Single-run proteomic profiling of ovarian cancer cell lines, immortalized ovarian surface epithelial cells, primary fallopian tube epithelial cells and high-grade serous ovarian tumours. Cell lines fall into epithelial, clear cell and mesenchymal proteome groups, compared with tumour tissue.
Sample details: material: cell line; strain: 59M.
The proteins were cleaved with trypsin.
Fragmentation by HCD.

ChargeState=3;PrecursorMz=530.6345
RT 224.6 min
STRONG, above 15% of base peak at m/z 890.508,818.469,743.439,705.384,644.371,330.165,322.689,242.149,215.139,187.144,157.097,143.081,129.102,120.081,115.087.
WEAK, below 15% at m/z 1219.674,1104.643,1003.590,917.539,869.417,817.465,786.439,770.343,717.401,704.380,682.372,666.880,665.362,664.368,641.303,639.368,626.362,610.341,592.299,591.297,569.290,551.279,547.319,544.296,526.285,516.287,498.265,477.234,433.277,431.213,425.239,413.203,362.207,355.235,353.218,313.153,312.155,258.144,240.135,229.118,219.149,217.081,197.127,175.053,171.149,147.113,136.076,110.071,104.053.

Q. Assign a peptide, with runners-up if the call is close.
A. [Carbamyl]-LTLDTIFVPNTGKK - near certain, 99%

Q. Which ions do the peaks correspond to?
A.
147.11  y1
433.28  y4
547.32  y5
644.37  y6
322.69  y6++
743.44  y7
890.51  y8
1003.59  y9
1104.64  y10
1219.67  y11
610.34  y11++
666.88  y12++
717.40  y13++
157.10  b1
258.14  b2
626.36  y6-H2O
240.14  b2-H2O
353.22  b3-H2O
569.29  b5-H2O
682.37  b6-H2O
129.10  a1
187.14  int TL-CO
197.13  int VP
215.14  int TL
217.08  int DT
229.12  int LD
312.16  int TLD-H2O
330.17  int TLD
362.21  int TIF
431.21  int TLDT
477.23  int DTIF
498.27  int PNTGK
120.08  immonium F

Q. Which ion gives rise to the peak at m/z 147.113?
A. mz=147.113; ion=y1; description=the last residue (K), charge 1+

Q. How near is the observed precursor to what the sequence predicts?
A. Theoretical m/z 530.6348; mass error -0.5 ppm.

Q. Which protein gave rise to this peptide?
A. Non-selective voltage-gated ion channel VDAC3 (VDAC3, Q9Y277), residues 97 to 110.